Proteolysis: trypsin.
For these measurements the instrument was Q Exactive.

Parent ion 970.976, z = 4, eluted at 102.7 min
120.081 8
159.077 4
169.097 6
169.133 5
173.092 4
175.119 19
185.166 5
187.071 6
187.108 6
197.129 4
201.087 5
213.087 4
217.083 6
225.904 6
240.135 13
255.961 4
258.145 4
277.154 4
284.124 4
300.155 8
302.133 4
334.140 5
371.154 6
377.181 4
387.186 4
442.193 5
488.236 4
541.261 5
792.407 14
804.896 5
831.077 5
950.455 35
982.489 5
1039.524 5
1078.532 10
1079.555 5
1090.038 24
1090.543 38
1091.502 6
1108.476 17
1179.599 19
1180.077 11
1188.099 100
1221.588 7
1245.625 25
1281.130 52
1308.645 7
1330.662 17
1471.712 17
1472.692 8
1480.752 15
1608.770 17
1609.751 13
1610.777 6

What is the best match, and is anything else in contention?
* VSAETASEFGELVADPVTNELLHYTEKPETFVSDR 98%

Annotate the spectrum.
m/z 175.119: y1
m/z 377.181: y3
m/z 950.455: y8
m/z 1308.645: y11
m/z 1471.712: y12
m/z 1608.770: y13
m/z 804.896: y13²⁺
m/z 982.489: y16²⁺
m/z 1039.524: y17²⁺
m/z 1090.038: y18²⁺
m/z 1188.099: y20²⁺
m/z 792.407: y20³⁺
m/z 1245.625: y21²⁺
m/z 1281.130: y22²⁺
m/z 1330.662: y23²⁺
m/z 187.108: b2
m/z 258.145: b3
m/z 387.186: b4
m/z 488.236: b5
m/z 1108.476: b11
m/z 1179.599: y20-NH3²⁺
m/z 169.097: b2-H2O
m/z 240.135: b3-H2O
m/z 541.261: b6-H2O
m/z 159.077: SA internal
m/z 169.133: PV-CO internal
m/z 173.092: TA internal
m/z 187.071: GE internal
m/z 197.129: PV internal
m/z 201.087: AE internal
m/z 213.087: DP internal
m/z 217.083: SE internal
m/z 284.124: ADP internal
m/z 300.155: GEL internal
m/z 302.133: AET internal
m/z 334.140: EFG internal
m/z 120.081: imm(F)
m/z 1090.543: y18²⁺+i